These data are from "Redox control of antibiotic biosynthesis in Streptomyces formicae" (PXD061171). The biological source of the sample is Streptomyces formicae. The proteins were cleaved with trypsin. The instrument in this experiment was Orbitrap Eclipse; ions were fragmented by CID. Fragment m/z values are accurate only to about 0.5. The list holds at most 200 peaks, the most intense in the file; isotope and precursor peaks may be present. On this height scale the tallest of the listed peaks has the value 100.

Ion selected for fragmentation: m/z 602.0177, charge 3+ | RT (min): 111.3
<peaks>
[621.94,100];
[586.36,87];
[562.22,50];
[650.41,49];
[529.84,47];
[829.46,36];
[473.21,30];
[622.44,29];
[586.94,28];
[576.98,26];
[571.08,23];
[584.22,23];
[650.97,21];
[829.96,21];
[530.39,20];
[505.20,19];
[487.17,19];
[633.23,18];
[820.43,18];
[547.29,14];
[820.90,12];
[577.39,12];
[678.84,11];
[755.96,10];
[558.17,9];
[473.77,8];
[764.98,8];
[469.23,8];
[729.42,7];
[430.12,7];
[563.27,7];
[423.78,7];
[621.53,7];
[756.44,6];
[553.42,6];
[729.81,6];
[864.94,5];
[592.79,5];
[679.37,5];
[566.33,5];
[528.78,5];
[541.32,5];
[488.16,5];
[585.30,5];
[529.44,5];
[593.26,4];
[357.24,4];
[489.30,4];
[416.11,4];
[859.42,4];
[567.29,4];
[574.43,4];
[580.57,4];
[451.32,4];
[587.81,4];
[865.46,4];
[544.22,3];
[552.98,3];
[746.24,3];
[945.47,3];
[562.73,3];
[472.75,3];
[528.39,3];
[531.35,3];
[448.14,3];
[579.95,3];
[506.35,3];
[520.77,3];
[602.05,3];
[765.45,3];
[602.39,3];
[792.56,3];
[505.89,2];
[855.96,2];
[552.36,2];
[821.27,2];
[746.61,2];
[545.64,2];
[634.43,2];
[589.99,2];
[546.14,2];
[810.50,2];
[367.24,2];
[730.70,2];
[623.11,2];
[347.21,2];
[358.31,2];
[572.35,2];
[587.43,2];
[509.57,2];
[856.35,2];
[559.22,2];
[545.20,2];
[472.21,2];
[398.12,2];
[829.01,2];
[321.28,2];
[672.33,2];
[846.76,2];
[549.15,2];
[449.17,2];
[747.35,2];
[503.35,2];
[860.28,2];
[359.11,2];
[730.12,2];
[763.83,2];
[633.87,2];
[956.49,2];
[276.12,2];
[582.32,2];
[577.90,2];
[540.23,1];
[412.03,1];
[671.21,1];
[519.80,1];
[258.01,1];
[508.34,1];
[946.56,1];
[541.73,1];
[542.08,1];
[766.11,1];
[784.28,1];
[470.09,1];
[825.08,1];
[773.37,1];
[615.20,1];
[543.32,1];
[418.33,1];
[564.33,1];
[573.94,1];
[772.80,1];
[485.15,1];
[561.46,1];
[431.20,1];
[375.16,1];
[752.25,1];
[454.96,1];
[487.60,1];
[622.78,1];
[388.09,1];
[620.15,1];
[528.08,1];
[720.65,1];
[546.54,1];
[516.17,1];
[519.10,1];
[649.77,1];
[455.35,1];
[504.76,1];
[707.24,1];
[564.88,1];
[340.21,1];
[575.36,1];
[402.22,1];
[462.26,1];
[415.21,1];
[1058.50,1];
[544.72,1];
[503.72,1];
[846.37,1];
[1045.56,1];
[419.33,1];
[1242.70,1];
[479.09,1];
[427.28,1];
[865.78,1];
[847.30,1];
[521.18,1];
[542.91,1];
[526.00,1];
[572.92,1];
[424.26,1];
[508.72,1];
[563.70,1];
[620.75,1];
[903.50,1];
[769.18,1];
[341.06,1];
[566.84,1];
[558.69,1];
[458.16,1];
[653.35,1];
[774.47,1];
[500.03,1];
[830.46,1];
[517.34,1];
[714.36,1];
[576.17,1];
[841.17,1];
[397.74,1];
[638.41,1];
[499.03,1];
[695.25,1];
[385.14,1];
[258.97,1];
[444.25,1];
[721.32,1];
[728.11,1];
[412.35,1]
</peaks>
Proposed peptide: [TMTpro]-TVDLLVLLAGGTAEAG
Conf.: 90%
Modifications: a TMTpro tag on the N-terminus | Molecular formula: C74[13C]7H139N17[15N]2O26 | Calculated mass: 1803.0314 Da | Precursor mass error: -0.1 ppm | Explained intensity: 47% | Backbone bonds with an ion: 8 of 15 | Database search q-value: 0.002 | Taxon: Streptomyces formicae | Measured neutral mass: 1803.031 Da | Termini: one end was not made by the enzyme
Peak labels:
m/z 347.21: y4
m/z 448.14: y5
m/z 473.21: b6++
m/z 487.17: y6-H2O or b2-H2O
m/z 505.20: y6 or b2
m/z 529.84: b7++
m/z 544.22: y7-H2O
m/z 562.22: y7
m/z 577.39: b8-H2O++
m/z 586.36: b8++
m/z 621.94: b9++
m/z 633.23: y8
m/z 650.41: b10++
m/z 678.84: b11++
m/z 746.24: y9
m/z 755.96: b13-H2O++
m/z 820.43: b14-H2O++
m/z 829.46: b14++
m/z 859.42: y10
m/z 860.28: y10 isotope
m/z 945.47: b6
m/z 946.56: b6 isotope